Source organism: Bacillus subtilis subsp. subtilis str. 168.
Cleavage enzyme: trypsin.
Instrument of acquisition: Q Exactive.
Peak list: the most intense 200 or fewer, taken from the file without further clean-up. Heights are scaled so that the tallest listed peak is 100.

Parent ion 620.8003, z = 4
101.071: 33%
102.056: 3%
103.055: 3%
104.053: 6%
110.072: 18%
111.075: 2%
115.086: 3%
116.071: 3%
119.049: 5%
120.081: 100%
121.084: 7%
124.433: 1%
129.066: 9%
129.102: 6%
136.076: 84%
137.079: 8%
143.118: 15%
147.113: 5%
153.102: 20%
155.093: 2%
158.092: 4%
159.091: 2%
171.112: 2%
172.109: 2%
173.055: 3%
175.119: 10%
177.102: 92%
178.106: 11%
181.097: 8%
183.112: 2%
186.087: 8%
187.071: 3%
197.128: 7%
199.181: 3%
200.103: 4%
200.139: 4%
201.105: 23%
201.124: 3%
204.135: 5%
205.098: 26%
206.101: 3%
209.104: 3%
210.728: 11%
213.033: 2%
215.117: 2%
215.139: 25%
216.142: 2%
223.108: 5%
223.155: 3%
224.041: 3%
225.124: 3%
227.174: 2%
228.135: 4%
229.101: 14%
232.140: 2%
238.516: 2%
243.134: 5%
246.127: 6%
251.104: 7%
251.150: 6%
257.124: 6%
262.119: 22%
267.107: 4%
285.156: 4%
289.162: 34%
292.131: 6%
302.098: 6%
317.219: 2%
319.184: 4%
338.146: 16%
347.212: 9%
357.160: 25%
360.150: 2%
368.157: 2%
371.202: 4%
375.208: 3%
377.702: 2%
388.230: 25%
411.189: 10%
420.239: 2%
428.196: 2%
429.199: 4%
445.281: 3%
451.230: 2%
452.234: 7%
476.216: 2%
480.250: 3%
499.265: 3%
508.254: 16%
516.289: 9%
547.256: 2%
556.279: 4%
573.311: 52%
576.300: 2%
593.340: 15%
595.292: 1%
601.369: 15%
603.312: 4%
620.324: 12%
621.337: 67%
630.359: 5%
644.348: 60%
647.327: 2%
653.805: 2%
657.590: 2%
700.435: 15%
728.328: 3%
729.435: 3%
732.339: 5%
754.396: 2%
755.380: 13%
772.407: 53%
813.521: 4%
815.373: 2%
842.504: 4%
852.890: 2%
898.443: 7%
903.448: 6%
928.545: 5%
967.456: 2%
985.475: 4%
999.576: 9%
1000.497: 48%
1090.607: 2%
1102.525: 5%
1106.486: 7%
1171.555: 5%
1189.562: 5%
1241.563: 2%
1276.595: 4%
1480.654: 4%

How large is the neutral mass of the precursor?
Neutral mass = 4 × (m/z − 1.00728) = 2479.172 Da.

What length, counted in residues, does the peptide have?
The peptide has 23 residues.

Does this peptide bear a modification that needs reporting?
No modifications to list.

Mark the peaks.
y1 at 175.119, y2 at 232.140, y3 at 289.162, y4 at 388.230, y5 at 516.289, y6 at 573.311, y7 at 644.348, y8 at 772.407, y9 at 903.448, y10 at 1000.497, b2 at 205.098, b3 at 262.119, b4 at 375.208, b10 at 1102.525, b11 at 1189.562, b11^2 at 595.292, y1-NH3 at 158.092, y2-NH3 at 215.117, y4-NH3 at 371.202, y5-NH3 at 499.265, y6-NH3 at 556.279, y8-NH3 at 755.380, b11-H2O at 1171.555, b13-NH3^2 at 732.339, a2 at 177.102, int(AG) at 129.066, int(GI-CO) at 143.118, int(GI) at 171.112, int(QA-CO) at 172.109, int(GQ) at 186.087, int(IL-CO) at 199.181, int(QA) at 200.103, int(LN-CO) at 200.139, int(PM-CO) at 201.105, int(SY-CO) at 223.108, int(IL) at 227.174, int(LN) at 228.135, int(PM) at 229.101, int(SY) at 251.104, int(QAG) at 257.124, int(GQV) at 285.156, int(YQ) at 292.131, int(QPM) at 357.160, int(PMQA) at 428.196, int(SYQP) at 476.216, imm Q at 101.071, imm M at 104.053, imm H at 110.072, imm F at 120.081, imm Y at 136.076, imm H+i at 111.075, imm F+i at 121.084, imm Y+i at 137.079, a2+i at 178.106, b2+i at 206.101

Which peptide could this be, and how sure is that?
GFGILNHTFDSYQPMQAGQVGGR [99%]

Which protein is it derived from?
Large ribosomal subunit assembly factor BipA (bipA, O07631), residues 463 to 485.